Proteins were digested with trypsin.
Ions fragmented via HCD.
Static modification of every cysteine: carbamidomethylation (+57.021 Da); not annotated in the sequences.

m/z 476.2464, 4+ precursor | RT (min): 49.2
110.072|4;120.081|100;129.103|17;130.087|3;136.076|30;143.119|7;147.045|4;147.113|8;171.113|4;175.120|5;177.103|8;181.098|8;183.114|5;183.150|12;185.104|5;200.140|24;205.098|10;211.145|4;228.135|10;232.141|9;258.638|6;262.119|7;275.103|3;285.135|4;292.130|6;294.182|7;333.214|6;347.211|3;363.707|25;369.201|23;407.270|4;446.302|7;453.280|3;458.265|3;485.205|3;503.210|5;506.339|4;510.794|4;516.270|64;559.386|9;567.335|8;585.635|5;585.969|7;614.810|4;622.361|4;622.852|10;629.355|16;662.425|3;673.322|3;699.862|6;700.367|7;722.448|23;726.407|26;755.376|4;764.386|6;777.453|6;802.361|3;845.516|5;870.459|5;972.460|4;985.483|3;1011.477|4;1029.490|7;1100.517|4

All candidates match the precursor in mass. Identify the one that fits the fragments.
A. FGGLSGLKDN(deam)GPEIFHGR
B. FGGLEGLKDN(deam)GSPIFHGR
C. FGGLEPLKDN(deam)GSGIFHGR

Option: B; peptide: FGGLEGLKDN(deam)GSPIFHGR.

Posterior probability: 0.99
Fragment assignments:
* 110.072 = Imm-H
* 120.081 = Imm-F
* 143.119 = int(GL-CO)
* 171.113 = int(GL)
* 175.120 = y1
* 177.103 = a2
* 183.150 = int(PI-CO)
* 185.104 = y3 2+
* 205.098 = b2
* 211.145 = int(PI)
* 228.135 = int(GGL)
* 232.141 = y2
* 258.638 = y4 2+
* 262.119 = b3
* 285.135 = int(FH)
* 363.707 = y6 2+
* 369.201 = y3
* 516.270 = y4
* 585.635 = y17 3+
* 585.969 = y17 3+ isotope
* 614.810 = y11 2+
* 629.355 = y5
* 699.862 = y13 2+
* 700.367 = y13 2+ isotope
* 726.407 = y6
* 755.376 = y14-H2O 2+
* 764.386 = y14 2+
* 870.459 = y8
* 985.483 = y9
* 1100.517 = y10